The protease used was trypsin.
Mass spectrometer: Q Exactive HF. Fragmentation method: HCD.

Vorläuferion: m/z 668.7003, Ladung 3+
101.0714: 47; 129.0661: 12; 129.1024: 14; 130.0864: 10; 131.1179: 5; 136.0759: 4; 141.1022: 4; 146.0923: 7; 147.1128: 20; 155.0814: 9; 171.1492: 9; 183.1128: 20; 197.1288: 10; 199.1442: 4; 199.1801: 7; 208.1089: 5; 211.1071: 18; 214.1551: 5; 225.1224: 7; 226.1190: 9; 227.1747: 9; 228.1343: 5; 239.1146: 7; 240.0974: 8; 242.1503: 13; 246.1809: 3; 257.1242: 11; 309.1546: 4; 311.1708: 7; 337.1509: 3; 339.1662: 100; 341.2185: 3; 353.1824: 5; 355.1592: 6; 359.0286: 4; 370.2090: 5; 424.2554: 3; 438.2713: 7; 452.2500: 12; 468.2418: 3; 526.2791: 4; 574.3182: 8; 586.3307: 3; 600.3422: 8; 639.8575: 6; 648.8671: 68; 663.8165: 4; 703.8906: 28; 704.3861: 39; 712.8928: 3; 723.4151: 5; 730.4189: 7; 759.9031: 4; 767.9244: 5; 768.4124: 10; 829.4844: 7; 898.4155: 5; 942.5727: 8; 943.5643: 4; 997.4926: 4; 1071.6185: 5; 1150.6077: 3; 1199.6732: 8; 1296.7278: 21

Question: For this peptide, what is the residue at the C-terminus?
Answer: Residue: lysine (K).

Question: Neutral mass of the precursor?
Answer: Subtract 1.00728 from the m/z and multiply the result by 3: 2003.079 Da.

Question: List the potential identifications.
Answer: (-17.03)-QVQLQQPGAELVRPGSSVK - 99%

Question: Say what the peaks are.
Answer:
147.1128	y1
246.1809	y2
574.3182	y6
730.4189	y7
829.4844	y8
942.5727	y9
1071.6185	y10
1199.6732	y12
600.3422	y12^2
1296.7278	y13
648.8671	y13^2
712.8928	y14^2
211.1071	b2
339.1662	b3
452.2500	b4
129.1024	y1-H2O
130.0864	y1-NH3
639.8575	y13-H2O^2
703.8906	y14-H2O^2
704.3861	y14-NH3^2
767.9244	y15-H2O^2
768.4124	y15-NH3^2
183.1128	a2
311.1708	a3
424.2554	a4
129.0661	GA internal
155.0814	PG internal
214.1551	QL-CO internal
226.1190	QP internal
228.1343	VQ internal
242.1503	QL internal
257.1242	QQ internal
341.2185	VQL internal
355.1592	PGAE internal
370.2090	QLQ internal
468.2418	PGAEL internal
101.0714	imm. Q

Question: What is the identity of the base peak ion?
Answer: What appears at m/z 339.1662 is b3, namely the first 3 residues (QVQ), charge 1+.

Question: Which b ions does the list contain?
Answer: b2, b3 and b4.

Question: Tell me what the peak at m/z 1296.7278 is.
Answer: The m/z 1296.7278 peak is y13, meaning the last 13 residues (PGAELVRPGSSVK), charge 1+.

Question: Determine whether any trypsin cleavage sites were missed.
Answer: None.